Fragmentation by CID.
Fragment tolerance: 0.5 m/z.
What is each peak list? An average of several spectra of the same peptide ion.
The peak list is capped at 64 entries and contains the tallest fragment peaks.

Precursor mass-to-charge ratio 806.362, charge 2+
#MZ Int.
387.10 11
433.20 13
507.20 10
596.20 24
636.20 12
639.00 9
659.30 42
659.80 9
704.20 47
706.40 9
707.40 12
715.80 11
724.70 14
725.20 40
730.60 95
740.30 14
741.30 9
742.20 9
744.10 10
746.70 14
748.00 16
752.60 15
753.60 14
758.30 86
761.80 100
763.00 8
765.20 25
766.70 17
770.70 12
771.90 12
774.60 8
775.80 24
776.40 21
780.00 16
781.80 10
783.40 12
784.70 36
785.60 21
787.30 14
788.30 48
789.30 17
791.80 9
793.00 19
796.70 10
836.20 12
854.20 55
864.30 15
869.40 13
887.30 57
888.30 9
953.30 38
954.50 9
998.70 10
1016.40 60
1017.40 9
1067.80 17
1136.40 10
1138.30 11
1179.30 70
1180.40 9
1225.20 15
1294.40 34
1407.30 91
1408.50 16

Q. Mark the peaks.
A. 433.20: y4 | 596.20: y5 | 725.20: y6 | 854.20: y7 | 953.30: y8 | 1138.30: y10 | 387.10: b3 | 659.30: b6 | 758.30: b7 | 887.30: b8 | 1016.40: b9 | 1179.30: b10 | 1294.40: b11 | 836.20: y7-H2O | 740.30: b7-H2O | 869.40: b8-H2O | 888.30: b8+i | 1017.40: b9+i | 1180.40: b10+i

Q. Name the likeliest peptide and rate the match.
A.
* VWTSGQVEEYDLDA (99%)

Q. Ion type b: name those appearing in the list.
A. b3, b6, b7, b8, b9, b10 and b11.

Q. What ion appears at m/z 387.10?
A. The ion b3 accounts for m/z 387.10: the first 3 residues (VWT), charge 1+.